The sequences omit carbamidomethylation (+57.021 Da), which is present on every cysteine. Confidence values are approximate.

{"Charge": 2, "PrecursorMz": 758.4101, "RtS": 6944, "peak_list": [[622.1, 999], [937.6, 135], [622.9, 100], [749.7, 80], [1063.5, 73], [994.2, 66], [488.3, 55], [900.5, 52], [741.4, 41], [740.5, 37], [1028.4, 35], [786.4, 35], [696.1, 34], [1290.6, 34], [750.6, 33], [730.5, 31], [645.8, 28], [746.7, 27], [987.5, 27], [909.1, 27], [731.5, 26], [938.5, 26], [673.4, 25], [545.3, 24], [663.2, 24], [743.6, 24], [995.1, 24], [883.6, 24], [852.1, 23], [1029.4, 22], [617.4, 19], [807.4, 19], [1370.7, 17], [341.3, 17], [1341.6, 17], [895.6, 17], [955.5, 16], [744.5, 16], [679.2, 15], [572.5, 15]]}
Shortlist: {"SADVRQELESILR": "99%"}
Mods: none
Calculated mass: 1514.8053 Da
Bonds covered: 6 of 12
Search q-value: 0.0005
Observed mass: 1514.806 Da
Assignments: 488.3 -> y4, 617.4 -> y5, 730.5 -> y6, 987.5 -> y8, 622.1 -> y10²⁺, 786.4 -> b7, 1341.6 -> b12, 749.7 -> precursor-H2O²⁺

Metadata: Sample: Magallana gigas. Sample conditions: material: gill mitochondria; extract: phosphoprotein-enriched mitochondrial proteins. The protease here was trypsin. The peptide ions were fragmented by CID. Fragments were measured at unit resolution, so match them within 0.5 m/z.